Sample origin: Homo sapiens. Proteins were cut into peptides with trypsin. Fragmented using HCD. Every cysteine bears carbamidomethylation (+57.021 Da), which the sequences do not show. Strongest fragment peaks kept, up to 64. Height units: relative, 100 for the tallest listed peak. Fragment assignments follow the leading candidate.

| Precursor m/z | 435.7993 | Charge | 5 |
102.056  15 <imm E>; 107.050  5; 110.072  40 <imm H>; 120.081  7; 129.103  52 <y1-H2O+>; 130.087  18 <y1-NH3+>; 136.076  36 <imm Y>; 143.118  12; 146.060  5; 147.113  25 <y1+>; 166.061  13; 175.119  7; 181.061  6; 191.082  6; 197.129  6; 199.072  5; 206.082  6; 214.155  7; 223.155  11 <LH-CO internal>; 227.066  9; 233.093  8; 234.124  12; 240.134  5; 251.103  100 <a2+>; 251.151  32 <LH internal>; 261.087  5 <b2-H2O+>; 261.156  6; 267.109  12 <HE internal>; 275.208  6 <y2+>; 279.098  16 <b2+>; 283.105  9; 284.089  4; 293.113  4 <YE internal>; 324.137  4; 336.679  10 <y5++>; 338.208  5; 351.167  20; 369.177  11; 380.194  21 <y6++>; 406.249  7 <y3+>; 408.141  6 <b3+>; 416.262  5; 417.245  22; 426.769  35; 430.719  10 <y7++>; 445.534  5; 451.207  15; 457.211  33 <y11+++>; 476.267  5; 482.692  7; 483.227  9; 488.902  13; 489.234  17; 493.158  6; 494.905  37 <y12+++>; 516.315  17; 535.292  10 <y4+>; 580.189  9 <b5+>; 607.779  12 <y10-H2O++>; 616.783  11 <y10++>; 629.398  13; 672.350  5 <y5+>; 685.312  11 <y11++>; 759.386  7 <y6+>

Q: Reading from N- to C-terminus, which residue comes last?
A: K (lysine).

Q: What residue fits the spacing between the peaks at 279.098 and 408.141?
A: A gap of 129.043 fits glutamate (E), residue mass 129.043.

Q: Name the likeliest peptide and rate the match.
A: DYEDGILHENETSHEMKK (confidence 99%)

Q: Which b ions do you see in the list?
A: b2, b3 and b5.

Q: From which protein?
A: Protein mono-ADP-ribosyltransferase PARP4 (PARP4, Q9UKK3), residues 1135 to 1152.

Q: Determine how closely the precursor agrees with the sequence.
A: Error +0.7 ppm vs. calculated m/z 435.7990.